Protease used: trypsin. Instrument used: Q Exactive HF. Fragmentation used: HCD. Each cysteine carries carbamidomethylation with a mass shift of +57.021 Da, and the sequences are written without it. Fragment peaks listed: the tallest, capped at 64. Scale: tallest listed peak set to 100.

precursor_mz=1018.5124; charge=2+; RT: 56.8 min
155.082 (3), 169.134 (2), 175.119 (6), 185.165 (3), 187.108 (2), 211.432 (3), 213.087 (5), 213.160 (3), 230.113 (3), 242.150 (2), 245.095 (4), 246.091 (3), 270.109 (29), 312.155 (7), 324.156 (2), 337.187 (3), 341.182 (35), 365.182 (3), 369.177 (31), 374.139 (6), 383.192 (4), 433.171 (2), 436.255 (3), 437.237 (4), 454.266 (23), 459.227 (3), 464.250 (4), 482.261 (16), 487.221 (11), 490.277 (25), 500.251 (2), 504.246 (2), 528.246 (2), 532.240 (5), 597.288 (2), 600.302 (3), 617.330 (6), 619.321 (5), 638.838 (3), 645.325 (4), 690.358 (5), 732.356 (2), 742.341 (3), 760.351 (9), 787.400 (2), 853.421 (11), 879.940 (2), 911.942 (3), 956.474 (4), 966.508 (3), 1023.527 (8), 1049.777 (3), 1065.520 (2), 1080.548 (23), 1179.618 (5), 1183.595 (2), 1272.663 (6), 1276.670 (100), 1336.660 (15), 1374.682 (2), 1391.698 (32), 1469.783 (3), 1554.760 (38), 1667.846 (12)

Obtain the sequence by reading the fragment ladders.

The 2+ precursor ion, m/z 1018.5124, has neutral mass 2035.010 Da.

The y ladder begins at 19.018 (water plus a proton) and is read from the C-terminus:
y1 175.119: +156.101 = R
y(n) 490.277: +315.158 = an open gap
y(n) 619.321: +129.044 = E
y(n) 690.358: +71.037 = A
y(n) 853.421: +163.063 = Y
y(n) 966.508: +113.087 = L/I
y(n) 1023.527: +57.019 = G
y(n) 1080.548: +57.021 = G
y(n) 1179.618: +99.070 = V
y(n) 1276.670: +97.052 = P
y(n) 1391.698: +115.028 = D
y(n) 1554.760: +163.062 = Y
y(n) 1667.846: +113.086 = L/I
Last y ion to whole peptide (MH+): 368.17 = an open gap

Take a proton (1.007) as the start and read the b series from the N-terminus:
b2 155.082: +154.075 = a gap that fits G + P (order open)
b3 270.109: +115.027 = D
b4 369.177: +99.068 = V
b5 482.261: +113.084 = L/I
b6 645.325: +163.064 = Y
b7 760.351: +115.026 = D
b9 956.474: +196.123 = a gap that fits P + V (order open)
b(n) 1183.595: +227.121 = a gap that fits A + R, or L/I + N, or Q + V (order open)

These steps get as far as [gap 154.075]DVLYDPVGGLYAE[gap 315.158]R, leaving the gaps open. I and L are not distinguished.

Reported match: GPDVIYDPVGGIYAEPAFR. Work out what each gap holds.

154.075 = GP (calculated 154.074)
315.158 = PAF (calculated 315.158)
Peptide mass: 2035.005 Da (calculated).

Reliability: 0.99
Peak identities: b2 155.082, y1 175.119, internal VI-CO 185.165, internal PD 213.087, internal VI 213.160, b3 270.109, internal PDV 312.155, a4 341.182, b4 369.177, a5 454.266, b5-H2O 464.250, b5 482.261, y4 490.277, a6 617.330, y5 619.321, y12 2+ 638.838, b6 645.325, y6 690.358, a7 732.356, b7-H2O 742.341, b7 760.351, y7 853.421, b9 956.474, y8 966.508, y9 1023.527, y10 1080.548, y11 1179.618, b12 1183.595, y12 1276.670, y13-NH3 1374.682, y13 1391.698, y14 1554.760, y15 1667.846